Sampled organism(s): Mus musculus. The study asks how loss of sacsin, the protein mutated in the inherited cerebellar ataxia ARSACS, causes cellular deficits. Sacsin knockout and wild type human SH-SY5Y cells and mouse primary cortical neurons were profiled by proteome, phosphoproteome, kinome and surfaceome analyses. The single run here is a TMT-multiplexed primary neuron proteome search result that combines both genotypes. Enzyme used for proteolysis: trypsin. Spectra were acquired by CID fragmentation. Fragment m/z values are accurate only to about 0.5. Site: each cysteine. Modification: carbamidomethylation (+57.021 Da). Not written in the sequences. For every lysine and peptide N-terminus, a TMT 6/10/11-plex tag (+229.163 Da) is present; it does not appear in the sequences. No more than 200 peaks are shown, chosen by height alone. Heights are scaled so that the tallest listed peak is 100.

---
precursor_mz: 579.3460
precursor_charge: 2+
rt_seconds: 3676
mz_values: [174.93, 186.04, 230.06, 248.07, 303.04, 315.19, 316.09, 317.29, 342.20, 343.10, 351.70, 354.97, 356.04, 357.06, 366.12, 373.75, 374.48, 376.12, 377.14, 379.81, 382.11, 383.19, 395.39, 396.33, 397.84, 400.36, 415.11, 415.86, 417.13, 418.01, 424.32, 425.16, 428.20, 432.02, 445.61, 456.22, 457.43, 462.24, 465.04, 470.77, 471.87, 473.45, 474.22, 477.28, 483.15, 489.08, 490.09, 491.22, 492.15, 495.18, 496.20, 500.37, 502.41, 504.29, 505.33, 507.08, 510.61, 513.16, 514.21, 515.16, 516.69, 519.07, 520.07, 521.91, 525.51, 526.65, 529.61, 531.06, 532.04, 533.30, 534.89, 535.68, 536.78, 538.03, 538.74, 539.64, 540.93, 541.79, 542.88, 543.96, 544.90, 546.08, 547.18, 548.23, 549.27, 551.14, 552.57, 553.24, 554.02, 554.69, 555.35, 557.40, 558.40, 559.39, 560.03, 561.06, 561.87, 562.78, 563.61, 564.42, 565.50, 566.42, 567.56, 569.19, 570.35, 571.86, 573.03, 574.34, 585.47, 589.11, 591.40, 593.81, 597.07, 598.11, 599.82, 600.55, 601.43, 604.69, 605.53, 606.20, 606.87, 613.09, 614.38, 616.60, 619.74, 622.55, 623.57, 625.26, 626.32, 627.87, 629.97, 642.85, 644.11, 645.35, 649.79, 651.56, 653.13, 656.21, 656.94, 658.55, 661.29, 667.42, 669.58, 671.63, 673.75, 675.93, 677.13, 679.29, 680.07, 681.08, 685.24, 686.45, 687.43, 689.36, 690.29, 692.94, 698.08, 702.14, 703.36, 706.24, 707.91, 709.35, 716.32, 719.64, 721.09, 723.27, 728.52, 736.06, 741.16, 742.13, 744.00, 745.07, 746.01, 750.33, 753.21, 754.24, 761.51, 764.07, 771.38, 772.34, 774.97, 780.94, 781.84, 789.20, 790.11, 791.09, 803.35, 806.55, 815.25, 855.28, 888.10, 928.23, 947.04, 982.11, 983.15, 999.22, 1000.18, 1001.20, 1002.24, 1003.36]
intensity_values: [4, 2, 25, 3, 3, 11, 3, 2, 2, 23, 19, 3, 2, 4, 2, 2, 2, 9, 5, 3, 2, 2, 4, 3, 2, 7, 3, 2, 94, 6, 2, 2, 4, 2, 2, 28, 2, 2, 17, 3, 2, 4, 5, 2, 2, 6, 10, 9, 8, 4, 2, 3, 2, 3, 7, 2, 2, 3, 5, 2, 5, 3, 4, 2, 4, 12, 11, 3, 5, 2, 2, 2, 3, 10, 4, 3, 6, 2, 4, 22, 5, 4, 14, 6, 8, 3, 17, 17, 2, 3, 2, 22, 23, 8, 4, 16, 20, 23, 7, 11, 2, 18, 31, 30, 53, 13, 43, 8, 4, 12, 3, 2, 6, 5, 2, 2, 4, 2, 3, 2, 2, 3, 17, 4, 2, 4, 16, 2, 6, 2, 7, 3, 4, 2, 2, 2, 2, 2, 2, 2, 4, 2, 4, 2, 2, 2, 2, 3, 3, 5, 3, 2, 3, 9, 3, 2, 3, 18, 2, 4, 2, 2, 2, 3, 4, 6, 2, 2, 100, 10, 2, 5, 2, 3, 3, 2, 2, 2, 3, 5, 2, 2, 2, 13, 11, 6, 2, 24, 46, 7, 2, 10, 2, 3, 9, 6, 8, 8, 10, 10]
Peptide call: ILLGDNQR
Est. probability: 0.99
Lower-ranked matches: nothing close
Modified residues: only the fixed ones; Molecular formula: C47[13C]4H89N14[15N]O15; Precursor error: +0.6 ppm; Share of listed intensity explained: 32%; Protein: Spermatogenesis-associated protein 2-like protein (Spata2l, Q8BNN1); Species: Mus musculus; Precursor neutral mass: 1156.677 Da
Matched peaks:
174.93	y1
303.04	y2
315.19	a1
343.10	b1
351.70	y6^2+
417.13	y3
418.01	y3 13C
428.20	a2
456.22	b2
532.04	y4
569.19	b3
570.35	prec-H2O^2+
589.11	y5
626.32	b4
702.14	y6
741.16	b5
742.13	b5 13C
815.25	y7
855.28	b6